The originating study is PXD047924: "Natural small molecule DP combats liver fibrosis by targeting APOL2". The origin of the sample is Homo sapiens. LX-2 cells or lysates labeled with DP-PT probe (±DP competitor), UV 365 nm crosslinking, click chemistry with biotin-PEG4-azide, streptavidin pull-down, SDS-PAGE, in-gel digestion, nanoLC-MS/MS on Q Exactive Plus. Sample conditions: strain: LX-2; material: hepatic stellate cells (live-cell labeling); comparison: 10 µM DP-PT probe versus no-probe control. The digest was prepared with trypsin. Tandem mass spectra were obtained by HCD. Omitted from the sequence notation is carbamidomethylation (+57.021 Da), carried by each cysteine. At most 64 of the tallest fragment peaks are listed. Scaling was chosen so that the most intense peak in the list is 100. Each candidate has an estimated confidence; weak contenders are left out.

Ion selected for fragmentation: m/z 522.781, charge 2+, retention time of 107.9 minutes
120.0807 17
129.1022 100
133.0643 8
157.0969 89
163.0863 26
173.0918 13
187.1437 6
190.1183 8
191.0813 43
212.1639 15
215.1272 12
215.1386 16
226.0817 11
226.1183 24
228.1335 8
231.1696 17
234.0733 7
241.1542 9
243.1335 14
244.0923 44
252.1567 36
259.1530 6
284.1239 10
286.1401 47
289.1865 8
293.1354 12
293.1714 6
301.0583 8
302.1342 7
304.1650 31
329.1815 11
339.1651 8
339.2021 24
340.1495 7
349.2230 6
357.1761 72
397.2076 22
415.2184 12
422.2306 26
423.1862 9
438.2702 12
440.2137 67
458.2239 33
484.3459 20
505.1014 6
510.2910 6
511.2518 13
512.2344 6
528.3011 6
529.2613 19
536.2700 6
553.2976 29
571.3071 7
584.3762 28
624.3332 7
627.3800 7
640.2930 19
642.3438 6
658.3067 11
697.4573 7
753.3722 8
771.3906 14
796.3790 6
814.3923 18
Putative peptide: [+43.0058]-LEATINELV
ID confidence: good
Modifications: carbamylation on the N-terminus; Chemical formula: C45H77N11O17; Matched intensity: 53%; Cleavages seen: 6 of 8; Taxon: Homo sapiens; Order not shown by the fragments: N6-E7, L8-V9
Fragment matches: a(1) (129.1022), b(1) (157.0969), b(3) (357.1761), b(4)-H2O (440.2137), b(2) (286.1401), int NE (244.0923), b(4) (458.2239), b(5)-H2O (553.2976), b(7) (814.3923), y(2) (231.1696), int TI (215.1386), int EL (243.1335), int AT (173.0918), int EATI (415.2184), a(3) (329.1815), int NE-H2O (226.0817), int EAT-H2O (284.1239), b(3)-H2O (339.1651), int IN (228.1335), b(5) (571.3071), int EAT (302.1342), int TI-CO (187.1437), b(7)-H2O (796.3790)